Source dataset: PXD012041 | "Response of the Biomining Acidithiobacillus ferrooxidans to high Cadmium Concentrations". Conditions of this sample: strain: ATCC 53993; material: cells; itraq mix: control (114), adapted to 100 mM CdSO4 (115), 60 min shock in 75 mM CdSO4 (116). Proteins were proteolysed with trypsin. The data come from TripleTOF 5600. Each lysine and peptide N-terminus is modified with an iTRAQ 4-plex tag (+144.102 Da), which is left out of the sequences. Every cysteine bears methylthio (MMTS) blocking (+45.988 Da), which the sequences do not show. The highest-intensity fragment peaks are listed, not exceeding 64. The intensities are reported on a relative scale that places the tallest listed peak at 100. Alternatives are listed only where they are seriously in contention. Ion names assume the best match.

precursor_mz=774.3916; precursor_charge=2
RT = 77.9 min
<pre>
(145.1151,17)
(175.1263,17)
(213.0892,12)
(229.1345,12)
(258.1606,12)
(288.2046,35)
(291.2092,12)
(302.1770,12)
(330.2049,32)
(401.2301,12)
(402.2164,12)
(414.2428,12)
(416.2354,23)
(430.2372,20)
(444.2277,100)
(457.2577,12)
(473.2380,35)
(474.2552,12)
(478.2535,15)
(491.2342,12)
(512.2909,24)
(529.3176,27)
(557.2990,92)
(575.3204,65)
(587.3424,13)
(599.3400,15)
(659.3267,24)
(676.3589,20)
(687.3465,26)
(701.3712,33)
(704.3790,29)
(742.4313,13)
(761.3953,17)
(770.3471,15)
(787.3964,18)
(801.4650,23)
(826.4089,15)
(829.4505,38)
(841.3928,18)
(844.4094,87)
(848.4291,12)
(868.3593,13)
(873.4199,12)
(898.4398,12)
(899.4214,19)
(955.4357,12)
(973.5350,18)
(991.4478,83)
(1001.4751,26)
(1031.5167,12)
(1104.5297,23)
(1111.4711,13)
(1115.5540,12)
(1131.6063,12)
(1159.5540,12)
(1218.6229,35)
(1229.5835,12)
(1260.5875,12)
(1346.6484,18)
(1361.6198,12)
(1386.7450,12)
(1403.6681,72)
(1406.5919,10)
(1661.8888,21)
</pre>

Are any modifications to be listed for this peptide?
Negative.

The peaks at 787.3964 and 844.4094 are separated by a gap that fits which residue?
That is a gap of 57.0130, so it matches glycine (G) (residue mass 57.0215).

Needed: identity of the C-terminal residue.
R, that is, arginine.

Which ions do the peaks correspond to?
b3 = 444.2277, y5-H2O = 557.2990, y8 = 844.4094, y5 = 575.3204, y11 = 1218.6229, y2 = 288.2046, b5 = 704.3790, b5-NH3 = 687.3465, a3 = 416.2354, y7 = 787.3964, y12 = 1346.6484, b6 = 761.3953, y7-NH3 = 770.3471, y8-H2O = 826.4089, b11 = 1260.5875

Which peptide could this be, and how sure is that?
1. GQNLFGPDSAELR (prob. 99%)